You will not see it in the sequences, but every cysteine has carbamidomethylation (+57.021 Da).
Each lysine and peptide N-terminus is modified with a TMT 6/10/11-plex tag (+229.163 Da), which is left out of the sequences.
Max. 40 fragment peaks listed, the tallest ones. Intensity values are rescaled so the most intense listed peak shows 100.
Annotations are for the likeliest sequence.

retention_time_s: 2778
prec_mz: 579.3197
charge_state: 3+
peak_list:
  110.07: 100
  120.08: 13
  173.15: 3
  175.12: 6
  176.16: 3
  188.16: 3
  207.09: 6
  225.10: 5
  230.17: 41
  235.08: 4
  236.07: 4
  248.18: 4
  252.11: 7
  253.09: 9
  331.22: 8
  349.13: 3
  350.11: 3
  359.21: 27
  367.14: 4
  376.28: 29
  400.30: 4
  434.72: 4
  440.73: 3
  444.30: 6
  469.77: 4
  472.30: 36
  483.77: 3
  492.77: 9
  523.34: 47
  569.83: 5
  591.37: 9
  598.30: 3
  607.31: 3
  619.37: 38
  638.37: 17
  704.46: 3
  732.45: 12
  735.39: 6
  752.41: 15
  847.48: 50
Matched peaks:
* 110.07 = H immonium
* 120.08 = F immonium
* 225.10 = int. DH-CO
* 230.17 = cleaved tag
* 252.11 = int. HN
* 253.09 = int. DH
* 331.22 = a_1
* 359.21 = b_1
* 367.14 = int. DHN
* 376.28 = y_1
* 444.30 = a_2
* 472.30 = b_2
* 483.77 = b_6-H2O++
* 492.77 = b_6++
* 523.34 = y_2
* 591.37 = a_3
* 598.30 = b_8-H2O++
* 607.31 = b_8++
* 619.37 = b_3
* 638.37 = y_3
* 704.46 = a_4
* 732.45 = b_4
* 735.39 = y_4-NH3
* 752.41 = y_4
* 847.48 = b_5
Leading candidate: ELFLDHNDFK
Assignment confidence: 99%
Not ruled out: none
Mass error: +1.5 ppm | Matched intensity: 90% | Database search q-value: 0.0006 | From protein: Extracellular matrix protein 2 (Ecm2, Q5FW85) | Protein positions: 583-592 | Organism: Mus musculus | Observed mass: 1734.937 Da

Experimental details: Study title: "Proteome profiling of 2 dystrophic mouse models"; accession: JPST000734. This one is from Mus musculus. The sample: strain: C57BL/6 background; material: tibialis anterior muscle; health: mixed: healthy and Duchenne muscular dystrophy models; time: 16 weeks of age; multiplexed genotypes: wild type, mdx, mdx52 (3 mice each); fraction: IEF fraction 46. The digestion used trypsin. Instrument: Q Exactive (fragmentation by HCD).